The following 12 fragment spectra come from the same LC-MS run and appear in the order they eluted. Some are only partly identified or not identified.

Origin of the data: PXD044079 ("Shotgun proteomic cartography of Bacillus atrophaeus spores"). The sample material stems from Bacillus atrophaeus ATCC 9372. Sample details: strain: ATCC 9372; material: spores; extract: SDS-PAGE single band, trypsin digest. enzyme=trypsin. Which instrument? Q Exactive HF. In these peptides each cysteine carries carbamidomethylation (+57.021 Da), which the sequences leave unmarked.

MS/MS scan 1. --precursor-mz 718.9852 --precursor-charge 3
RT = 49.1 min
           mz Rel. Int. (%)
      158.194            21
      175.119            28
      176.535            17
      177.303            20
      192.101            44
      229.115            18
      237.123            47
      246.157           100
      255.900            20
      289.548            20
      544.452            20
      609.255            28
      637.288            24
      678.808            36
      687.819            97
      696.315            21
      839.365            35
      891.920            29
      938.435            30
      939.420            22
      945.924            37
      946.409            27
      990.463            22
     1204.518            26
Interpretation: YTDSNNKQHEVW(ox)FEDAR - tentative
Measured neutral mass: 2153.934 Da
Ions assigned: 175.119 is y1 | 237.123 is a2 | 246.157 is y2 | 609.255 is b10(2+) | 637.288 is y5 | 839.365 is y6 | 938.435 is y7 | 945.924 is y15(2+) | 946.409 is b15-18(2+) | 1204.518 is y9

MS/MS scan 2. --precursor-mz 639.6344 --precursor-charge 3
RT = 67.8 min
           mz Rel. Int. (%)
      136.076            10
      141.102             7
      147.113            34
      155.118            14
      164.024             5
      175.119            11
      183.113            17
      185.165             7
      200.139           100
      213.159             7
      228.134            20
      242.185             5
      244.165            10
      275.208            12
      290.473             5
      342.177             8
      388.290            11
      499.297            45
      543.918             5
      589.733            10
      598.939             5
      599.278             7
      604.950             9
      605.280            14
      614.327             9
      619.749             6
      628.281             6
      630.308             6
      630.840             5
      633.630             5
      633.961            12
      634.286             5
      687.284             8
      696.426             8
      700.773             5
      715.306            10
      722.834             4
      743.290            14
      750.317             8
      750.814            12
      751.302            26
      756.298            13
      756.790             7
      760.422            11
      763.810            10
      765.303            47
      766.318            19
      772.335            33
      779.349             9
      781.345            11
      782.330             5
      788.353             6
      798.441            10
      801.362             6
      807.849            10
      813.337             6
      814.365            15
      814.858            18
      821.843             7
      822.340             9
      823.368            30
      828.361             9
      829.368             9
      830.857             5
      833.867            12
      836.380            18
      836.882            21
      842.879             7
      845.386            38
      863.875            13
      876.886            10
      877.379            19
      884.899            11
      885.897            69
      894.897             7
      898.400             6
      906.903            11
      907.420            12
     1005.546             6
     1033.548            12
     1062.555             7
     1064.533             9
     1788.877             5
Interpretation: NINMTMINNTNTELKK and a calcium ion in place of two protons (+37.947 Da), position not fixed by the fragments - tentative
Measured neutral mass: 1915.881 Da
Ions assigned: 147.113 is y1 | 200.139 is a2 | 228.134 is b2 | 275.208 is y2 | 342.177 is b3 | 388.290 is y3 | 633.630 is precursor-18(3+) | 633.961 is precursor-17(3+) | 687.284 is b6-18 | 722.834 is y12(2+) | 779.349 is y13-18(2+) | 788.353 is y13(2+) | 801.362 is b7-17 | 836.380 is y14-18(2+) | 836.882 is y14-17(2+) | 845.386 is y14(2+) | 876.886 is b15-18(2+) | 877.379 is b15-17(2+) | 885.897 is b15(2+)

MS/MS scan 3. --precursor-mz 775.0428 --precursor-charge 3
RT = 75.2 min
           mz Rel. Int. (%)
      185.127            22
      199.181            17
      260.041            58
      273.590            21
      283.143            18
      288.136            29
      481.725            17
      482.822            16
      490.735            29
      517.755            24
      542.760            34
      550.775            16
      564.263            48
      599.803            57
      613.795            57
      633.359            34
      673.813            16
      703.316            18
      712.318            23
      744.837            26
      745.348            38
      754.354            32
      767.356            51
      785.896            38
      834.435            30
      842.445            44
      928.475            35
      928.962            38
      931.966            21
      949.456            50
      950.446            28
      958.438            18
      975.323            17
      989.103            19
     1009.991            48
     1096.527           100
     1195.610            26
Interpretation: AAHRKEGDDFVFDNSPEFLK selected as M+1 - good
Formula: C104H152N28O33
Explained intensity: 36%
Measured neutral mass: 2322.107 Da (M+1 peak)
Ions assigned: 481.725 is b9-18(2+) | 490.735 is b9(2+) | 564.263 is b10(2+) | 613.795 is b11(2+) | 633.359 is y5 | 744.837 is b13(2+) | 834.435 is y7 | 949.456 is y8 | 958.438 is b17(2+) | 1096.527 is y9 | 1195.610 is y10

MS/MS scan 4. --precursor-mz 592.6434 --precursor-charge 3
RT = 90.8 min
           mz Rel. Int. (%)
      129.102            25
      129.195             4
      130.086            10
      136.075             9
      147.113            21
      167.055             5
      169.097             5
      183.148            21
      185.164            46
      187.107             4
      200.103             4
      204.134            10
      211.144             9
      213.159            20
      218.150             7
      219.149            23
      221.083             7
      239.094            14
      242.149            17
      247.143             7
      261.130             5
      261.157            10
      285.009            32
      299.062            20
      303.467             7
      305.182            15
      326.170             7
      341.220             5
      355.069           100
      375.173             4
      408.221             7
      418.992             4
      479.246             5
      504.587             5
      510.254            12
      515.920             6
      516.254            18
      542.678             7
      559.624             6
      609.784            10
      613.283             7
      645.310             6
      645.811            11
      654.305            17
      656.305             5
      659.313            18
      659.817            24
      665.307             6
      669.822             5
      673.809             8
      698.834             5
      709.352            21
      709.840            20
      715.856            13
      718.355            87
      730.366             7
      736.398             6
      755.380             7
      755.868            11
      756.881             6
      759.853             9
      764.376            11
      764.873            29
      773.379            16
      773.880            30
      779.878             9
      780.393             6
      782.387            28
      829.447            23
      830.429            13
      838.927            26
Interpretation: VLQPIVIGSENEIQAK plus a calcium ion in place of two protons (+37.947 Da), site not determined - tentative
Measured neutral mass: 1774.908 Da
Ions assigned: 129.102 is y1-18 | 130.086 is y1-17 | 147.113 is y1 | 185.164 is a2 | 213.159 is b2 | 218.150 is y2 | 341.220 is b3 | 559.624 is y15(3+) | 613.283 is y11(2+) | 669.822 is y12(2+) | 709.352 is y13-18(2+) | 709.840 is y13-17(2+) | 718.355 is y13(2+) | 773.379 is y14-18(2+) | 773.880 is y14-17(2+) | 782.387 is y14(2+) | 838.927 is y15(2+)

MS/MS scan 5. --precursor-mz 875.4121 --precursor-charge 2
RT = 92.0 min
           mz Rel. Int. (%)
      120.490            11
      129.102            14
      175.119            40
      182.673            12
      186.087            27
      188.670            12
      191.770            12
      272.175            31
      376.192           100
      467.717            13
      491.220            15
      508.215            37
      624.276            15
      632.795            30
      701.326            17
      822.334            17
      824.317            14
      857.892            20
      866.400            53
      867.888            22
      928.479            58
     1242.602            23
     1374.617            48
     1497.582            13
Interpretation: WIADNAEPLNIDSNR, carrying a sodium ion in place of a proton (+21.982 Da) at an undetermined site - tentative
Measured neutral mass: 1748.810 Da
Ions assigned: 175.119 is y1 | 186.087 is int NA | 272.175 is a2 | 376.192 is y3 | 491.220 is y4 | 508.215 is b4 | 701.326 is y6-17 | 822.334 is b7 | 866.400 is precursor-18(2+) | 928.479 is y8 | 1242.602 is y11 | 1374.617 is b12

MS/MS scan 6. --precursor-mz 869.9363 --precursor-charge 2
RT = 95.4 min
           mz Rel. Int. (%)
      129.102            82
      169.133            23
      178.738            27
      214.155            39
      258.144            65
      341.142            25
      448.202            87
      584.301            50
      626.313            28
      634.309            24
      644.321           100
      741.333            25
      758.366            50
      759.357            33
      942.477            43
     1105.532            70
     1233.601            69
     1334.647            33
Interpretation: TGVFTGAYAINPVN(deam)GEK - good
Formula: C78H119N19O26
Precursor mass error: +0.4 ppm
Explained intensity: 77%
Measured neutral mass: 1737.858 Da
Ions assigned: 129.102 is y1-18 | 258.144 is b3 | 448.202 is y4 | 626.313 is y6-18 | 634.309 is b7 | 644.321 is y6 | 741.333 is y7-17 | 758.366 is y7 | 942.477 is y9 | 1105.532 is y10 | 1233.601 is y12 | 1334.647 is y13

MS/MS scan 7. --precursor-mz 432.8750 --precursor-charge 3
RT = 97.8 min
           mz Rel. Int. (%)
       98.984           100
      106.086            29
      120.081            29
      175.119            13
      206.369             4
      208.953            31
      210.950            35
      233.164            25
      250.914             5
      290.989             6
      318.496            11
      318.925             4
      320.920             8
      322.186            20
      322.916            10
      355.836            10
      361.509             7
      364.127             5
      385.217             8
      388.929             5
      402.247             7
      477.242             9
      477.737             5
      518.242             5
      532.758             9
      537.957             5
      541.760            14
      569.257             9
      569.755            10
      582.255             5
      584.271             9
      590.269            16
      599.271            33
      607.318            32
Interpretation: VDELSEALNLR, carrying a calcium ion in place of two protons (+37.947 Da) at an undetermined site - good
Measured neutral mass: 1295.603 Da
Ions assigned: 175.119 is y1 | 318.496 is y8(3+) | 361.509 is y9(3+) | 385.217 is y3-17 | 402.247 is y3 | 477.242 is y8(2+) | 532.758 is y9-18(2+) | 541.760 is y9(2+) | 590.269 is y10-18(2+) | 599.271 is y10(2+)

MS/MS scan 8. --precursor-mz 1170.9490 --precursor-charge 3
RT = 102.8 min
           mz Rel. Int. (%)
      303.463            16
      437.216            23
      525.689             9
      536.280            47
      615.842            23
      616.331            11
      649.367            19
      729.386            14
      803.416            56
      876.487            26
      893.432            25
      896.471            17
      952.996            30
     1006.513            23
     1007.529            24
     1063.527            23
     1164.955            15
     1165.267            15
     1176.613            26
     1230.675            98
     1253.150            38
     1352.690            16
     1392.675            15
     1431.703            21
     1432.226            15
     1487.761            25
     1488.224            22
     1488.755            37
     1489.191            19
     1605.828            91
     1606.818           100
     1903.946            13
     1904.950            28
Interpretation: VAEHVLDEIGITSNKNAIPYDPEKPFVTSGIR selected as M+1 - good
Formula: C157H249N41O50
Explained intensity: 75%
Measured neutral mass: 3509.825 Da (M+1 peak)
Ions assigned: 437.216 is b4 | 536.280 is b5 | 615.842 is y11(2+) | 649.367 is b6 | 803.416 is y14(2+) | 876.487 is y8 | 893.432 is b8 | 896.471 is b17(2+) | 952.996 is b18(2+) | 1006.513 is b9 | 1007.529 is y18-18(2+) | 1063.527 is b10 | 1164.955 is precursor-17(3+) | 1176.613 is b11 | 1230.675 is y11 | 1487.761 is y27(2+) | 1605.828 is y14 | 1606.818 is b15 | 1903.946 is y17 | 1904.950 is y17 13C

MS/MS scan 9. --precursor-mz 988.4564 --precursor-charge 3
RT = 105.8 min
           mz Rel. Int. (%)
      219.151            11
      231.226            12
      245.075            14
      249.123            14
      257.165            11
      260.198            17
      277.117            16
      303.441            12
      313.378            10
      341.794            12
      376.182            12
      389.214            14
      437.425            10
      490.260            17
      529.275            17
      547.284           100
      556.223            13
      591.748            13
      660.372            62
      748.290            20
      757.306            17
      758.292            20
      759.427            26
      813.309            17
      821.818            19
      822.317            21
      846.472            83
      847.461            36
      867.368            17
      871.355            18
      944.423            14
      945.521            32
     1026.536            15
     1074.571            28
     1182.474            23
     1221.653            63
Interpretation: QFGHAYYDEASEDEVFEVSVIGTNQK selected as M+1 - firm
Formula: C131H188N32O47
Explained intensity: 78%
Measured neutral mass: 2962.347 Da (M+1 peak)
Ions assigned: 245.075 is int DE | 249.123 is int FE-28 | 277.117 is int FE | 389.214 is y3 | 490.260 is y4 | 529.275 is y5-18 | 547.284 is y5 | 556.223 is b9(2+) | 591.748 is b10(2+) | 660.372 is y6 | 748.290 is b13-18(2+) | 757.306 is b13(2+) | 759.427 is y7 | 813.309 is b14-17(2+) | 821.818 is b14(2+) | 822.317 is b14(2+) 13C | 846.472 is y8 | 867.368 is b7 | 871.355 is b15(2+) | 945.521 is y9 | 1074.571 is y10 | 1182.474 is b10 | 1221.653 is y11

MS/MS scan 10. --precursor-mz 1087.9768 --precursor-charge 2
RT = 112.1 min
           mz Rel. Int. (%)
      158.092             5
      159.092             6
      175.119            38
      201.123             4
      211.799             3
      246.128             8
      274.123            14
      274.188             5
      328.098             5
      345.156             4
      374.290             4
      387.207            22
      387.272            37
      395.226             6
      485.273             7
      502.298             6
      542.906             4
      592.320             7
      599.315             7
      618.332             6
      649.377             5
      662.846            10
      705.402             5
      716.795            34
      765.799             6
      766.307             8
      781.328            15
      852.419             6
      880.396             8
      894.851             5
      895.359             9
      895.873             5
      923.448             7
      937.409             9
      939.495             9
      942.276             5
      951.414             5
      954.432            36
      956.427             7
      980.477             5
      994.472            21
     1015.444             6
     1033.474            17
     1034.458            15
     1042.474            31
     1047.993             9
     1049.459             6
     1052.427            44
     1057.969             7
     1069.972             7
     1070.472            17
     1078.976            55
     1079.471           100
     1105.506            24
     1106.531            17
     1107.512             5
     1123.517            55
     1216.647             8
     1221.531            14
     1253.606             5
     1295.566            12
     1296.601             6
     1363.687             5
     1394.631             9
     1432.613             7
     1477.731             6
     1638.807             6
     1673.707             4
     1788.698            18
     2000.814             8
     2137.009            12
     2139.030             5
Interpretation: CLLIAGDVGDEAFCNDIVR, carrying a calcium ion in place of two protons (+37.947 Da) at an undetermined site - good
Measured neutral mass: 2173.939 Da
Ions assigned: 158.092 is y1-17 | 175.119 is y1 | 246.128 is a2 | 274.123 is b2 | 274.188 is y2 | 387.207 is b3 | 387.272 is y3 | 485.273 is y4-17 | 502.298 is y4 | 599.315 is y5-17 | 765.799 is y13-17(2+) | 766.307 is y13-17(2+) 13C | 781.328 is b7 | 880.396 is b8 | 923.448 is y7 | 937.409 is b9 | 951.414 is y17(2+) | 994.472 is y8 | 1052.427 is b10 | 1078.976 is precursor-18(2+) | 1079.471 is precursor-17(2+) | 1105.506 is y9-18 | 1123.517 is y9 | 1221.531 is y10-17 | 1295.566 is y11 | 1394.631 is y12 | 1788.698 is b16 | 2000.814 is b18

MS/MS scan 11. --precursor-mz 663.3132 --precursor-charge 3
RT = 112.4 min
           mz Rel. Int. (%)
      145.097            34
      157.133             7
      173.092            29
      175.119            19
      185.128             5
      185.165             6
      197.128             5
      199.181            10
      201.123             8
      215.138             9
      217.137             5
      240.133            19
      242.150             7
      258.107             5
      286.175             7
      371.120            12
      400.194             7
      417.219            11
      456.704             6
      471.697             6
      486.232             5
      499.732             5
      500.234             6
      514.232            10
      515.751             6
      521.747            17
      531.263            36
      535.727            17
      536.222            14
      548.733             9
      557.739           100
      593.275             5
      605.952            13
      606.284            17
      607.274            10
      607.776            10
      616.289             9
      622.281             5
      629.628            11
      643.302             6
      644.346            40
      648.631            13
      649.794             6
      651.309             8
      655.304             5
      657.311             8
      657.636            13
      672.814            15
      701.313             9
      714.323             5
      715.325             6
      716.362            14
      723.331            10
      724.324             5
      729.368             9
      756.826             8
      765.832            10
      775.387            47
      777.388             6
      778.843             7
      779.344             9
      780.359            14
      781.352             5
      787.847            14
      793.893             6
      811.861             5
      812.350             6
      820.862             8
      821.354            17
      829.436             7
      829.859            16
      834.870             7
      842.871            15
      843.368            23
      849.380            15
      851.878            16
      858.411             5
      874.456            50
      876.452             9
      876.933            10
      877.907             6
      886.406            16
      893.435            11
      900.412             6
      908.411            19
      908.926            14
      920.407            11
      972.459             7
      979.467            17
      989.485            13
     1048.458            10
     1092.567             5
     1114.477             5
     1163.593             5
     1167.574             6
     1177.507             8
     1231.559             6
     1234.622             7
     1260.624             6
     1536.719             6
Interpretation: TAIQEFGTLDVMINNAGR + a calcium ion in place of two protons (+37.947 Da) (site open) - good
Measured neutral mass: 1986.918 Da
Ions assigned: 145.097 is a2 | 173.092 is b2 | 175.119 is y1 | 286.175 is b3 | 400.194 is y4-17 | 417.219 is y4 | 486.232 is y9-18(2+) | 514.232 is y5-17 | 531.263 is y5 | 605.952 is y16(3+) | 606.284 is y16(3+) 13C | 629.628 is y17(3+) | 644.346 is y6 | 657.311 is precursor-18(3+) | 657.636 is precursor-17(3+) | 775.387 is y7 | 778.843 is y14-18(2+) | 779.344 is y14-17(2+) | 787.847 is y14(2+) | 842.871 is y15-18(2+) | 843.368 is y15-17(2+) | 851.878 is y15(2+) | 874.456 is y8 | 908.411 is y16(2+) | 972.459 is y9-17 | 989.485 is y9 | 1114.477 is b10 | 1260.624 is y12

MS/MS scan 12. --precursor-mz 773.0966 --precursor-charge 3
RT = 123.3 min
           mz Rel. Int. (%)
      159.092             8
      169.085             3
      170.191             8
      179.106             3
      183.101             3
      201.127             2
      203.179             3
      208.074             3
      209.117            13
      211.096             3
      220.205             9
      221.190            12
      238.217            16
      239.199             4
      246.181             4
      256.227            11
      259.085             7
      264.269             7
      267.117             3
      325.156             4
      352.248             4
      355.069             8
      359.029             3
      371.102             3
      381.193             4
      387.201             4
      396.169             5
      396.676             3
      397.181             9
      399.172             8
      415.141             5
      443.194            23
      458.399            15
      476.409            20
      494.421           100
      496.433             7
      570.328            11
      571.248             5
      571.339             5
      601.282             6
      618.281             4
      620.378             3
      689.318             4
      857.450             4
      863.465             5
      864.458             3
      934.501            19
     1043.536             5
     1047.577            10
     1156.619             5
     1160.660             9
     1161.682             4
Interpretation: LGLSFPQNWLLIADQFNIVK selected as M+1 - good
Formula: C111H170N26O28
Explained intensity: 16%
Measured neutral mass: 2316.268 Da (M+1 peak)
Ions assigned: 159.092 is W immonium | 246.181 is y2 | 620.378 is y5 | 857.450 is b8 | 863.465 is y7 | 934.501 is y8 | 1043.536 is b9 | 1047.577 is y9 | 1156.619 is b10 | 1160.660 is y10